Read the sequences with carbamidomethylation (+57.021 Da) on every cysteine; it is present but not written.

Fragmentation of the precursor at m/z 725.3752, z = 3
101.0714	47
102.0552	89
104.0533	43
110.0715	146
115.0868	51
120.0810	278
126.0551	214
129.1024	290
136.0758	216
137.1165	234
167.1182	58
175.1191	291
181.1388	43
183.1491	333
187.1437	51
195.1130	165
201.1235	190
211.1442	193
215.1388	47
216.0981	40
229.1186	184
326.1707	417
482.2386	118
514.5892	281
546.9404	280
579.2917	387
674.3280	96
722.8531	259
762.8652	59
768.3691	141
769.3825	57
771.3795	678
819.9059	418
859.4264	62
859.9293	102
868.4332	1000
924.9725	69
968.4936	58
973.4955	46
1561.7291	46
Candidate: N(deam)LPLPPPPPPRGGDLMAYDR
Conf.: highly likely
Modified residues: deamidation on N1 | Share of listed intensity explained: 65% | Protein: Heterogeneous nuclear ribonucleoprotein K (HNRNPK, P61978) | Position in protein: 306-325 | Species: Homo sapiens | Neutral mass: 2173.104 Da
Fragment annotation: 104.0533 imm(M) | 136.0758 imm(Y) | 167.1182 internal-PP-CO | 175.1191 y1 | 183.1491 internal-LP-CO | 195.1130 internal-PP | 201.1235 a2 | 211.1442 internal-LP | 229.1186 b2 | 326.1707 b3 | 674.3280 y12²⁺ | 722.8531 y13²⁺ | 762.8652 y14-NH3²⁺ | 768.3691 y6 | 771.3795 y14²⁺ | 819.9059 y15²⁺ | 859.4264 y16-H2O²⁺ | 859.9293 y16-H2O²⁺ M+1 | 868.4332 y16²⁺ | 924.9725 y17²⁺ | 973.4955 y18²⁺

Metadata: The specimen is from Homo sapiens. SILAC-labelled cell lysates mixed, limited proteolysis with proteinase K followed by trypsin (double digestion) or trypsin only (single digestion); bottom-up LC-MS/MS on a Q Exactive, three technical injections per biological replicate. Experimental condition: strain: MCF-7; material: cell lysate; method: SILAC, Q Exactive; silac pair: MCF-7 vs MCF-7 control. Digestion: trypsin. Ion dissociation was performed by HCD.